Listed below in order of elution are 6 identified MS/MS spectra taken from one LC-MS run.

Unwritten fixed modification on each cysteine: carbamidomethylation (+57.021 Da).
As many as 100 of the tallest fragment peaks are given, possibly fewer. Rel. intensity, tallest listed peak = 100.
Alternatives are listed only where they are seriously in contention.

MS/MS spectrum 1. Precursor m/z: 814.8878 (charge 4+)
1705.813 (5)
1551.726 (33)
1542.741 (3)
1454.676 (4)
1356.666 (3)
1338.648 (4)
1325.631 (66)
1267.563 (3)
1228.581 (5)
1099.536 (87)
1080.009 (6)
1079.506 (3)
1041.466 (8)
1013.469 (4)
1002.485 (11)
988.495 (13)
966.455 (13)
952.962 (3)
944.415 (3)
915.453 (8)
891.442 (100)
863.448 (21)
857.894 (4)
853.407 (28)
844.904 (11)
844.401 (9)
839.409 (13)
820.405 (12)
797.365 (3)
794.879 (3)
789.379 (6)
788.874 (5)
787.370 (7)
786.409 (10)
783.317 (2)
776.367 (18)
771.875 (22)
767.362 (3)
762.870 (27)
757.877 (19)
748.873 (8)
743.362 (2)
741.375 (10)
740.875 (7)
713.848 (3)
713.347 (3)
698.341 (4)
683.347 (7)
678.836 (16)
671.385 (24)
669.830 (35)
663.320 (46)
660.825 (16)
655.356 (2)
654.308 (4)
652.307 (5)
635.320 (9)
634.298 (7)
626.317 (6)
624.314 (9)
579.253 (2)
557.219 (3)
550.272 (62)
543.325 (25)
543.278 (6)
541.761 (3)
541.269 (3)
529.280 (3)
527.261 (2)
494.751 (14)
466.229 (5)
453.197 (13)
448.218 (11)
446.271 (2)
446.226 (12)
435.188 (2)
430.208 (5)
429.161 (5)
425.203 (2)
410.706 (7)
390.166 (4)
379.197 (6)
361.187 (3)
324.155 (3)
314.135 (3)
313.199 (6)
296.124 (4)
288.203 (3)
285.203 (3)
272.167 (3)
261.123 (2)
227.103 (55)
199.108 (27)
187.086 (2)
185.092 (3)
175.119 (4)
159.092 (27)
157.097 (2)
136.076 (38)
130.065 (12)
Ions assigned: [(175.119, "y1 +R"), (288.203, "y2 +L"), (446.271, "y4 +SA"), (543.325, "y5 +P"), (272.167, "y5(2+)"), (671.385, "y6 +Q"), (786.409, "y7 +D"), (915.453, "y8 +E"), (1002.485, "y9 +S"), (1099.536, "y10 +P"), (550.272, "y10(2+)"), (1228.581, "y11 +E"), (1325.631, "y12 +P"), (663.320, "y12(2+)"), (1454.676, "y13 +E"), (1551.726, "y14 +P"), (776.367, "y14(2+)"), (857.894, "y15(2+) +Y"), (313.199, "b3 +RGV"), (683.347, "b7"), (820.405, "b8 +H"), (410.706, "b8(2+)"), (891.442, "b9 +A"), (446.226, "b9(2+)"), (988.495, "b10 +P"), (494.751, "b10(2+)"), (543.278, "b11(2+) +P"), (635.320, "b13(2+) +PS"), (1356.666, "b14 +S"), (678.836, "b14(2+)"), (1542.741, "b15 +W"), (771.875, "b15(2+)"), (1705.813, "b16 +Y"), (853.407, "b16(2+)"), (966.455, "b18(2+) +PE"), (1079.506, "b20(2+) +PE"), (541.269, "y10-H2O(2+)"), (541.761, "y10-NH3(2+)"), (654.308, "y12-H2O(2+)"), (767.362, "y14-H2O(2+)"), (626.317, "b13-H2O(2+)"), (1338.648, "b14-H2O"), (669.830, "b14-H2O(2+)"), (762.870, "b15-H2O(2+)"), (844.401, "b16-H2O(2+)"), (285.203, "a3"), (655.356, "a7"), (863.448, "a9"), (157.097, "int. GV"), (185.092, "int. PS"), (199.108, "int. PE-CO"), (227.103, "int. PE"), (261.123, "int. YP"), (296.124, "int. EPS-H2O"), (314.135, "int. EPS"), (324.155, "int. PEP"), (379.197, "int. PPPS"), (390.166, "int. YPE"), (429.161, "int. PSED"), (453.197, "int. PEPE"), (466.229, "int. PPPSS"), (557.219, "int. PSEDQ"), (579.253, "int. PGSEHA"), (652.307, "int. PPPSSW"), (136.076, "imm. Y"), (159.092, "imm. W"), (844.904, "b16-H2O(2+) M+1"), (1080.009, "b20(2+) M+1")]
Best match: RGVPGSEHAPPPSSWYPEPEPSEDQPSALR - 0.99

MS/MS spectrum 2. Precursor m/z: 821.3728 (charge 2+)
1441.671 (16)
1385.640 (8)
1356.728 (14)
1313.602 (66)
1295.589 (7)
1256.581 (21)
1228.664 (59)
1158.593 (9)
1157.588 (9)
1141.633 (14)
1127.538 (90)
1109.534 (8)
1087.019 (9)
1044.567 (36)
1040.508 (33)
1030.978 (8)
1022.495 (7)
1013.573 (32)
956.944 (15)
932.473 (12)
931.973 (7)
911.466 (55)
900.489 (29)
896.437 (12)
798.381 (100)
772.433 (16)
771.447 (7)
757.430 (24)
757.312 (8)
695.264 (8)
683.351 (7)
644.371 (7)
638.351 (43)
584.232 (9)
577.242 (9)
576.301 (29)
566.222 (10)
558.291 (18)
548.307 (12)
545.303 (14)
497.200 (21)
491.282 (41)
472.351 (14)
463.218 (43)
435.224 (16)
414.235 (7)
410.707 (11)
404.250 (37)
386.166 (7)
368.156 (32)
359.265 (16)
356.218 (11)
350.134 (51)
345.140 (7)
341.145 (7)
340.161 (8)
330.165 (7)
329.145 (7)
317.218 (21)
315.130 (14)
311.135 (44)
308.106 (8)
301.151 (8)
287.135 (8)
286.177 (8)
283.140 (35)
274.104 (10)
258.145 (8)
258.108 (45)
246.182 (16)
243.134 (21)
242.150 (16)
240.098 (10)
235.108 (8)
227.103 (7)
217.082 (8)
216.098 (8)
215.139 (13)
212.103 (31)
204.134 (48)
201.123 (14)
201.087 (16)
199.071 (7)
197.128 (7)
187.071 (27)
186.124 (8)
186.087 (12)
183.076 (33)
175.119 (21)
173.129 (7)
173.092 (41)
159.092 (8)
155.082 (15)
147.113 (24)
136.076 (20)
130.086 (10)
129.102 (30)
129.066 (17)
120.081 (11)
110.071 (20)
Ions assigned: [(147.113, "y1 +K"), (204.134, "y2 +G"), (317.218, "y3 +L"), (404.250, "y4 +S"), (491.282, "y5 +S"), (638.351, "y6 +F"), (798.381, "y7 +C"), (911.466, "y8 +I"), (1040.508, "y9 +E"), (1127.538, "y10 +S"), (1256.581, "y11 +E"), (1313.602, "y12 +G"), (1441.671, "y14 +GA"), (201.087, "b2 +EA"), (258.108, "b3 +G"), (329.145, "b4 +A"), (386.166, "b5 +G"), (129.102, "y1-H2O"), (130.086, "y1-NH3"), (186.124, "y2-H2O"), (1022.495, "y9-H2O"), (1109.534, "y10-H2O"), (1295.589, "y12-H2O"), (183.076, "b2-H2O"), (240.098, "b3-H2O"), (311.135, "b4-H2O"), (368.156, "b5-H2O"), (497.200, "b6-H2O"), (584.232, "b7-H2O"), (173.092, "a2"), (301.151, "a4"), (129.066, "int. AG"), (173.129, "int. SL-CO"), (186.087, "int. GAG"), (187.071, "int. GE"), (199.071, "int. ES-H2O"), (201.123, "int. SL"), (215.139, "int. EI-CO"), (217.082, "int. ES"), (235.108, "int. FS"), (243.134, "int. EI"), (258.145, "int. SLG"), (274.104, "int. GES"), (308.106, "int. CF"), (315.130, "int. GAGE"), (330.165, "int. SEI"), (345.140, "int. AGES"), (435.224, "int. FSSL"), (120.081, "imm. F")]
Best match: EAGAGESEICFSSLGK - 0.99

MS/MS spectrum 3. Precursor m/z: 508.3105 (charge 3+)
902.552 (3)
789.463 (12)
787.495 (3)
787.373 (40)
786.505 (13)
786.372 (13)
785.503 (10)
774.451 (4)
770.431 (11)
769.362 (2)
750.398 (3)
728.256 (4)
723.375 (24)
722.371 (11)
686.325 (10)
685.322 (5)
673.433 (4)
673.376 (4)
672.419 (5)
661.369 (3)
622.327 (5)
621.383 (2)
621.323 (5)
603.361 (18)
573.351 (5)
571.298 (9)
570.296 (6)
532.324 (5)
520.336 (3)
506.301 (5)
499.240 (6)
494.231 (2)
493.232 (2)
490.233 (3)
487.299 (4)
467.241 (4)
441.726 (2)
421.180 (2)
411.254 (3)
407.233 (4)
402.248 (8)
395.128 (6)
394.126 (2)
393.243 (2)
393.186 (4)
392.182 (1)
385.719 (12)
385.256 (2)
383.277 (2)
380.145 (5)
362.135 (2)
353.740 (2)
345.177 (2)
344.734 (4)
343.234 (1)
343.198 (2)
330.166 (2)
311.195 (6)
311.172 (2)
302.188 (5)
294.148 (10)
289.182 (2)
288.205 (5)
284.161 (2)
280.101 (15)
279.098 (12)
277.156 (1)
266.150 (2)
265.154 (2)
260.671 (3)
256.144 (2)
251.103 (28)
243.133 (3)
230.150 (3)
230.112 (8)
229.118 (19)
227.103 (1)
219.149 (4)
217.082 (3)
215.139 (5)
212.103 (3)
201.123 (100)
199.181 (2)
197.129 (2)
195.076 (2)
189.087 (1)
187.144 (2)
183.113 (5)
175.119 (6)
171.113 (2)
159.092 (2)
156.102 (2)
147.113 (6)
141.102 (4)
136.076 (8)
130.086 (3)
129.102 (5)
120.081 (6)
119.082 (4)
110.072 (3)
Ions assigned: [(175.119, "y1 +R"), (603.361, "y5"), (302.188, "y5(2+)"), (789.463, "y7 +SV"), (902.552, "y8 +I"), (383.277, "b3 +RLL"), (520.336, "b4 +H"), (260.671, "b4(2+)"), (621.383, "b5 +T"), (311.195, "b5(2+)"), (411.254, "b7(2+) +IS"), (402.248, "b7-H2O(2+)"), (110.072, "imm. H"), (120.081, "imm. F")]
Best match: RLLHTISVPALFR - 0.90

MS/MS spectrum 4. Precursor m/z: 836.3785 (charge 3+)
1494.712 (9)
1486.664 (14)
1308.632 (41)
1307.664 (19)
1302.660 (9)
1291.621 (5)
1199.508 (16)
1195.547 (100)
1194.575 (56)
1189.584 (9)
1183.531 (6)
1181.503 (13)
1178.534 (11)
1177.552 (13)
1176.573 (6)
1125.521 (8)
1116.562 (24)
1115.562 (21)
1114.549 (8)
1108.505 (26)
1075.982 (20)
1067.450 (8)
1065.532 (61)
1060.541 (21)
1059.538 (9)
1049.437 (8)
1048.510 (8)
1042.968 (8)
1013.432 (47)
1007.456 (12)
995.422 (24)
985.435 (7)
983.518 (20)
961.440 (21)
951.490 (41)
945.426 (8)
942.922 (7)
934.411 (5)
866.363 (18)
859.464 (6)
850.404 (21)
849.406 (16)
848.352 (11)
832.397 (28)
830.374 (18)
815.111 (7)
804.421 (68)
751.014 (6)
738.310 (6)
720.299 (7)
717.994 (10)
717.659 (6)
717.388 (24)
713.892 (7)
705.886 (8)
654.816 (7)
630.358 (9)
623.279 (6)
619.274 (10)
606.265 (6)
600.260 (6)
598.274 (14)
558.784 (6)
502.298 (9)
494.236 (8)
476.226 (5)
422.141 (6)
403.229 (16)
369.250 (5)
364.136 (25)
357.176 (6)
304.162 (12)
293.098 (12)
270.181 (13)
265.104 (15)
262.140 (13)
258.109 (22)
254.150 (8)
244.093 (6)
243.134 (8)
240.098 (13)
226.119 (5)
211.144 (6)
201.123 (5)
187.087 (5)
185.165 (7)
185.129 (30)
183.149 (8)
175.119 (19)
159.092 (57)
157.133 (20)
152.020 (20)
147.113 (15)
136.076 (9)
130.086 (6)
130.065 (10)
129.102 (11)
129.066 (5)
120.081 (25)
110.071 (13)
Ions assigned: [(147.113, "y1 +K"), (262.140, "y2 +D"), (619.274, "y5 +PME"), (832.397, "y7 +GR"), (961.440, "y8 +E"), (1108.505, "y9 +F"), (1195.547, "y10 +S"), (598.274, "y10(2+)"), (1308.632, "y11 +L"), (654.816, "y11(2+)"), (1494.712, "y12 +W"), (1007.456, "y16(2+)"), (1075.982, "y17(2+) +H"), (717.659, "y17(3+)"), (1125.521, "y18(2+) +V"), (258.109, "b2 +EQ"), (357.176, "b3 +V"), (494.236, "b4 +H"), (623.279, "b5 +E"), (738.310, "b6 +D"), (866.363, "b7 +Q"), (1013.432, "b8 +F"), (1199.508, "b9 +W"), (600.260, "b9(2+)"), (129.102, "y1-H2O"), (130.086, "y1-NH3"), (187.087, "y3-H2O(2+)"), (934.411, "y15-NH3(2+)"), (240.098, "b2-H2O"), (476.226, "b4-H2O"), (720.299, "b6-H2O"), (848.352, "b7-H2O"), (995.422, "b8-H2O"), (1181.503, "b9-H2O"), (985.435, "a8"), (830.374, "precursor-H2O(3+)"), (201.123, "int. LS"), (244.093, "int. DQ"), (110.071, "imm. H"), (120.081, "imm. F"), (159.092, "imm. W"), (717.994, "y17(3+) M+1")]
Best match: EQVHEDQFWLSFEGRPMEDK - 0.99

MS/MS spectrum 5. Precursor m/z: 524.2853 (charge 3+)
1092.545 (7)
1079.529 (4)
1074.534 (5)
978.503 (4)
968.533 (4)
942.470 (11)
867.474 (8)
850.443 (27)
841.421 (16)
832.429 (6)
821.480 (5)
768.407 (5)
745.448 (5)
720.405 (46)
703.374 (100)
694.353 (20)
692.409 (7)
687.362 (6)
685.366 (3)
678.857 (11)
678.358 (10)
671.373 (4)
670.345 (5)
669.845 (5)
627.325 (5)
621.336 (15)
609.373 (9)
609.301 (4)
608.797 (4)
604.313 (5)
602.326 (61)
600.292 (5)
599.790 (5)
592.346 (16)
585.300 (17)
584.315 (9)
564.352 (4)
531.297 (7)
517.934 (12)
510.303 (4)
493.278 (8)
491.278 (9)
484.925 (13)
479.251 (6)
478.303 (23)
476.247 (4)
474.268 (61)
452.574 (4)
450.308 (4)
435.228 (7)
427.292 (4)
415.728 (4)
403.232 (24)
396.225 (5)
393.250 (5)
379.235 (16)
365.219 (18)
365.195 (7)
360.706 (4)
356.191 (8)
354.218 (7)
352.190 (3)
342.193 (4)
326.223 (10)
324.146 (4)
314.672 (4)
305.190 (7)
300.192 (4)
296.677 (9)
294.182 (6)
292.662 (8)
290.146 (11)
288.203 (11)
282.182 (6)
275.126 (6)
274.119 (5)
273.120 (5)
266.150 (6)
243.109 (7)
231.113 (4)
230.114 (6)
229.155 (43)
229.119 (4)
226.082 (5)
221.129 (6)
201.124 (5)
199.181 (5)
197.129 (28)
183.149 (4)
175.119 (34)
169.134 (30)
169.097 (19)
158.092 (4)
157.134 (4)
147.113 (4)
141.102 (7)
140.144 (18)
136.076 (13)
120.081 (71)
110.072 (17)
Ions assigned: [(175.119, "y1 +R"), (290.146, "y2 +D"), (403.232, "y3 +L"), (474.268, "y4 +A"), (602.326, "y5 +Q"), (703.374, "y6 +T"), (352.190, "y6(2+)"), (850.443, "y7 +F"), (978.503, "y8 +Q"), (1092.545, "y9 +N"), (687.362, "y12(2+) +PAI"), (197.129, "b2 +VP"), (294.182, "b3 +P"), (365.219, "b4 +A"), (478.303, "b5 +I"), (592.346, "b6 +N"), (720.405, "b7 +Q"), (867.474, "b8 +F"), (158.092, "y1-NH3"), (273.120, "y2-NH3"), (584.315, "y5-H2O"), (585.300, "y5-NH3"), (292.662, "y5-H2O(2+)"), (685.366, "y6-H2O"), (832.429, "y7-H2O"), (1074.534, "y9-H2O"), (678.358, "y12-H2O(2+)"), (169.134, "a2"), (450.308, "a5"), (564.352, "a6"), (692.409, "a7"), (141.102, "int. PA-CO"), (169.097, "int. PA"), (201.124, "int. LD-CO"), (229.119, "int. LD"), (230.114, "int. TQ"), (243.109, "int. NQ"), (266.150, "int. PPA"), (282.182, "int. PAI"), (356.191, "int. INQ"), (379.235, "int. PPAI"), (396.225, "int. PAIN"), (493.278, "int. PPAIN"), (621.336, "int. PPAINQ"), (120.081, "imm. F"), (678.857, "y12-H2O(2+) M+1")]
Best match: VPPAINQFTQALDR as its M+1 isotope - 0.90

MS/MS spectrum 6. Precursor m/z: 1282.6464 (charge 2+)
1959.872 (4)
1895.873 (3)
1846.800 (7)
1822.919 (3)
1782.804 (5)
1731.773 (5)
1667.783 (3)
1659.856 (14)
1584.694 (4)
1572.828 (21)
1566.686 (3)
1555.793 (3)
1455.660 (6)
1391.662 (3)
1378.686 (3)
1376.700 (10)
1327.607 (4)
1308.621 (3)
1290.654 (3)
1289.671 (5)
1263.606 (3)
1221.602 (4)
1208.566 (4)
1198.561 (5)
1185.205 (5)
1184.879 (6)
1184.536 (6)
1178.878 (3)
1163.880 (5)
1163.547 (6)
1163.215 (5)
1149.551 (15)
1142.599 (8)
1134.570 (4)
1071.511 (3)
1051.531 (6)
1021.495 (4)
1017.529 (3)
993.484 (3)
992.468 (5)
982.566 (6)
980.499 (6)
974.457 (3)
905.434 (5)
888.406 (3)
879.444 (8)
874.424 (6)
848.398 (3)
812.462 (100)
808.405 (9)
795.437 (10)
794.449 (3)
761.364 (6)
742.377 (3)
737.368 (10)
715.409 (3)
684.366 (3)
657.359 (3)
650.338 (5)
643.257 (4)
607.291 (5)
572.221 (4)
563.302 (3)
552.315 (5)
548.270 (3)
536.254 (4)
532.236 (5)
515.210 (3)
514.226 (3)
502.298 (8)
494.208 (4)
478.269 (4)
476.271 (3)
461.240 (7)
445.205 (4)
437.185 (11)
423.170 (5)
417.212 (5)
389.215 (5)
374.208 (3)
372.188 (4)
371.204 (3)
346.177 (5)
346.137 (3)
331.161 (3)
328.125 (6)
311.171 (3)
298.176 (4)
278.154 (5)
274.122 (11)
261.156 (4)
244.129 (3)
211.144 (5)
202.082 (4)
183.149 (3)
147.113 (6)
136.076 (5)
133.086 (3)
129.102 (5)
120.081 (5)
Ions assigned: [(147.113, "y1 +K"), (261.156, "y2 +N"), (389.215, "y3 +Q"), (502.298, "y4 +L"), (715.409, "y7 +GGV"), (812.462, "y8 +P"), (982.566, "y10 +GI"), (1142.599, "y11 +C"), (1289.671, "y12 +F"), (1376.700, "y13 +S"), (1572.828, "y15 +PV"), (1659.856, "y16 +S"), (1822.919, "y17 +Y"), (202.082, "b2 +NS"), (346.137, "b4 +SG"), (445.205, "b5 +V"), (532.236, "b6 +S"), (742.377, "b8 +PL"), (905.434, "b9 +Y"), (992.468, "b10 +S"), (129.102, "y1-H2O"), (244.129, "y2-NH3"), (371.204, "y3-H2O"), (372.188, "y3-NH3"), (795.437, "y8-NH3"), (1555.793, "y15-NH3"), (328.125, "b4-H2O"), (514.226, "b6-H2O"), (515.210, "b6-NH3"), (888.406, "b9-NH3"), (974.457, "b10-H2O"), (1071.511, "b11-H2O"), (417.212, "a5"), (183.149, "int. PL-CO"), (211.144, "int. PL"), (298.176, "int. SPL"), (311.171, "int. PGGV"), (331.161, "int. SSGV"), (374.208, "int. PLY"), (461.240, "int. SPLY"), (494.208, "int. VSFC"), (552.315, "int. PGGVLQ"), (657.359, "int. PLYSPV"), (120.081, "imm. F"), (136.076, "imm. Y")]
Best match: NSSGVSPLYSPVSFCGIPGGVLQNK - 0.99
Further peaks fit a co-eluting peptide: LCYVALDFEQEM(ox)ATAASSSSLEK/2 at m/z 1283.59, with b2 274.122, b3 437.185, y4 476.271, b4 536.254, y5 563.302, b5 607.291, y6 650.338, y7 737.368, y8 808.405, y9 879.444, y11 1051.531, y12 1198.561, y13 1327.607, y14 1455.660, y16 1731.773, y17 1846.800

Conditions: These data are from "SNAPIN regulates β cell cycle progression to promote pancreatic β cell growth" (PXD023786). organism=Mus musculus. The study asks how SNAPIN promotes pancreatic beta cell growth. Flag-tagged SNAPIN or an empty vector was expressed in mouse Min6 beta cells and immunoprecipitated with Flag beads in triplicate, and the bound proteins were identified by LC-MS/MS to find SNAPIN-interacting proteins. Sample conditions: strain: Min6; material: pancreatic beta cell line cells; treatment: anti-Flag pull-down; extract: Flag immunoprecipitation eluate. Digestion of the proteins employed trypsin. Spectra were acquired by HCD fragmentation; the instrument was Orbitrap Fusion Lumos.